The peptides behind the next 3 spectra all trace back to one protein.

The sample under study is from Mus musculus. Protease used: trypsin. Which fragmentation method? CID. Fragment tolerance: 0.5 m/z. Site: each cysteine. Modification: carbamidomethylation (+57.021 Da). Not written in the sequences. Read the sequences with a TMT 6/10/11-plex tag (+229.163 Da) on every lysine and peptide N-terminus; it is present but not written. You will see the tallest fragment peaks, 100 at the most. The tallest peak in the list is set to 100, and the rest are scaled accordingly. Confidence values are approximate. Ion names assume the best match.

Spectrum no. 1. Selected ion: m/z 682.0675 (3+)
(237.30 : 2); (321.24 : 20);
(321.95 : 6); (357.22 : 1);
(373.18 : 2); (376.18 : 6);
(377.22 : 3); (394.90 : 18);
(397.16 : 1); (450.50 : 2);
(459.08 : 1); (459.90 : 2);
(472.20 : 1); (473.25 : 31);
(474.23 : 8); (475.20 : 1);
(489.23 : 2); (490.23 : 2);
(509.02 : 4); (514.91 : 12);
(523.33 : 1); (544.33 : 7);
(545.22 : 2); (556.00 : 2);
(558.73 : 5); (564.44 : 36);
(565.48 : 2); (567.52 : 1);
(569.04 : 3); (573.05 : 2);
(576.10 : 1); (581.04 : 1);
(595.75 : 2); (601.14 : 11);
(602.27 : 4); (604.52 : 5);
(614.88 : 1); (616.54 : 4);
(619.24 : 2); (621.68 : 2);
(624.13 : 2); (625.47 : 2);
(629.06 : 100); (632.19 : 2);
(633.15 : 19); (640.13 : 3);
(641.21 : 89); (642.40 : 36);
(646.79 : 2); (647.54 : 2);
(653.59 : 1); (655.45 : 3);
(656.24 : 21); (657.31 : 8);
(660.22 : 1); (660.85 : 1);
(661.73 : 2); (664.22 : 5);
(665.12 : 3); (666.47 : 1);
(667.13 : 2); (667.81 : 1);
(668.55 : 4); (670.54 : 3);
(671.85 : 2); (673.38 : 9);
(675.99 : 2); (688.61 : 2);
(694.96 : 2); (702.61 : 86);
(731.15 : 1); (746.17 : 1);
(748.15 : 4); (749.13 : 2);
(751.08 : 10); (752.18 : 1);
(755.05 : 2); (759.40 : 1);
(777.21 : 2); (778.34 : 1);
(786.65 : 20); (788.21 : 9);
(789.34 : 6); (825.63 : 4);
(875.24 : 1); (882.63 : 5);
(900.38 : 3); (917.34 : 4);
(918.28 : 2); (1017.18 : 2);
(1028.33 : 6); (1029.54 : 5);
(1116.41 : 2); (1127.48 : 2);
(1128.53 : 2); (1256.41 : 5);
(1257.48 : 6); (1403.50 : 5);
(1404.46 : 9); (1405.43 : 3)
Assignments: {"y1": 376.18, "y2": 473.25, "y3": 544.33, "y4": 641.21, "y4(2+)": 321.24, "y5": 788.21, "y5(2+)": 394.90, "y6": 917.34, "y10(2+)": 694.96, "b4": 656.24, "b7": 1028.33, "b7(2+)": 514.91, "b8(2+)": 564.44, "b9": 1256.41, "b9(2+)": 629.06, "b10": 1403.50, "b10(2+)": 702.61, "b11(2+)": 751.08, "b12(2+)": 786.65, "y2 isotope": 474.23, "y3 isotope": 545.22, "y4 isotope": 642.40, "b4 isotope": 657.31, "y5 isotope": 789.34, "y6 isotope": 918.28}
Peptide matches:
#1 LVDVPFQVEFPAPK - 99%

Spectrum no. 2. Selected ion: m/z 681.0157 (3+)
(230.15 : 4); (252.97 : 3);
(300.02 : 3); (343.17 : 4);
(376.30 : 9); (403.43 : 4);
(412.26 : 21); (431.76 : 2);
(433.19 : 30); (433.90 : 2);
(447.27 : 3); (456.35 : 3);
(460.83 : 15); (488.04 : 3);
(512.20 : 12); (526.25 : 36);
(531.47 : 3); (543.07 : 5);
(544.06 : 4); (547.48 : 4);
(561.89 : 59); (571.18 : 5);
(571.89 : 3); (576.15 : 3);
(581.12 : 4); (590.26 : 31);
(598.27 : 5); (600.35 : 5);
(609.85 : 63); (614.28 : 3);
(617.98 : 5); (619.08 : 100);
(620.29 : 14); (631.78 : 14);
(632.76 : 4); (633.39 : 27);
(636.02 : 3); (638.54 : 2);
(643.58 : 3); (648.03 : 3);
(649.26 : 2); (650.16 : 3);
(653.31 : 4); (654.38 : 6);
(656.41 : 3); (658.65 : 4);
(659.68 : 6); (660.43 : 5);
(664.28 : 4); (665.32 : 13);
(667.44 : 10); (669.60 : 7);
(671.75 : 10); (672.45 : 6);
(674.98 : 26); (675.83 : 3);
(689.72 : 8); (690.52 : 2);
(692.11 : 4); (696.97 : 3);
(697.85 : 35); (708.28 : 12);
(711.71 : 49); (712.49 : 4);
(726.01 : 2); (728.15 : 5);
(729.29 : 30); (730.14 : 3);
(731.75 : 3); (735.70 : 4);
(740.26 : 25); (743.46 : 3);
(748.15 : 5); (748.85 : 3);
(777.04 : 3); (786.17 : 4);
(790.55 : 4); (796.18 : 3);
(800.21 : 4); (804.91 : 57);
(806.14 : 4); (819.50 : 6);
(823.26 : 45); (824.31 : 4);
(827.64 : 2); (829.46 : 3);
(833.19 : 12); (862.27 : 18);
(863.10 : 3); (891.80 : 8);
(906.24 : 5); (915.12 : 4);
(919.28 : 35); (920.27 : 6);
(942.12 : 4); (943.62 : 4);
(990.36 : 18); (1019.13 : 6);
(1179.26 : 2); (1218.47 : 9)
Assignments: {"y1": 376.30, "y2": 433.19, "y6": 862.27, "y7": 919.28, "y8": 990.36, "y10": 1218.47, "y10(2+)": 609.85, "y11(2+)": 667.44, "y12(2+)": 735.70, "b3": 571.18, "b4": 708.28, "b5": 823.26, "b5(2+)": 412.26, "b6(2+)": 460.83, "b7(2+)": 526.25, "b8(2+)": 561.89, "b9(2+)": 590.26, "b11(2+)": 711.71, "b12(2+)": 740.26, "b13(2+)": 804.91, "b14(2+)": 833.19, "y4 or b10(2+)": 619.08, "prec-H2O(3+)": 674.98, "b5 isotope": 824.31, "y6 isotope": 863.10}
Peptide matches:
#1 NNLHDPMAGGWGEGK - 99%

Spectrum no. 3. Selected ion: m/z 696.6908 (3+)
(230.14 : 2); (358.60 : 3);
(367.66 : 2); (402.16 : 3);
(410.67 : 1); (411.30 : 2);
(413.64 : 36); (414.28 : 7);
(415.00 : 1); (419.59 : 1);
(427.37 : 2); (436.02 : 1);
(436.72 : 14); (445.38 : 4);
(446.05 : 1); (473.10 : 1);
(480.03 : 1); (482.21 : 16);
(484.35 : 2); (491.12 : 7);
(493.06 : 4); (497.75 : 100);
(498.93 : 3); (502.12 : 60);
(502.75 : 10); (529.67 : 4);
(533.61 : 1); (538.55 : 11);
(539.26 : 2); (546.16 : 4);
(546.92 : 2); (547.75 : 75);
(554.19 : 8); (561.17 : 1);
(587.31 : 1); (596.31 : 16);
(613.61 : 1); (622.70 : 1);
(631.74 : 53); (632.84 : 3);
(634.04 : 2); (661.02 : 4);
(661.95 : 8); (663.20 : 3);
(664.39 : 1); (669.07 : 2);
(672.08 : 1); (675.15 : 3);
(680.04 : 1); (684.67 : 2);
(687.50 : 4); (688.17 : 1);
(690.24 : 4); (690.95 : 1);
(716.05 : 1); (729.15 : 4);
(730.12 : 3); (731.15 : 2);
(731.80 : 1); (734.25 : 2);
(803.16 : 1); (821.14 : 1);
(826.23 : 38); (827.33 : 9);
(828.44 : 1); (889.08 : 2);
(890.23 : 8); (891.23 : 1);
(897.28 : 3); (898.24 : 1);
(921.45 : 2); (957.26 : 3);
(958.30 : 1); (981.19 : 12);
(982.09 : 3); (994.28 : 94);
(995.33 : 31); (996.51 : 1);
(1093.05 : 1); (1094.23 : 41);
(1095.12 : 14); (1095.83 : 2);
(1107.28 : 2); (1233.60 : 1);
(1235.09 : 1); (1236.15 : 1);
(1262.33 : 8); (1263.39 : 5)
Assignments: {"y7": 729.15, "y8": 826.23, "y8(2+)": 413.64, "y9": 897.28, "y10": 994.28, "y10(2+)": 497.75, "y11(2+)": 554.19, "b3": 546.16, "b5": 734.25, "b7": 981.19, "b8": 1094.23, "b8(2+)": 547.75, "b9(2+)": 596.31, "b10": 1262.33, "b10(2+)": 631.74, "b17(2+)": 957.26, "y8 isotope": 827.33, "y9 isotope": 898.24, "b7 isotope": 982.09, "y10 isotope": 995.33, "b8 isotope": 1095.12, "b10 isotope": 1263.39}
Peptide matches:
#1 SQTSTSCLPAPPAESVAR - 99%

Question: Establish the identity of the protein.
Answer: Amyloid beta precursor protein binding family B member 1 (Apbb1, Q9QXJ1).

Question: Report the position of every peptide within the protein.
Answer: NNLHDPMAGGWGEGK (406-420), LVDVPFQVEFPAPK (523-536), SQTSTSCLPAPPAESVAR (666-683).

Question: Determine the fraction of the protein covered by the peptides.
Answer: 7% of the protein: 47 of 710 residues.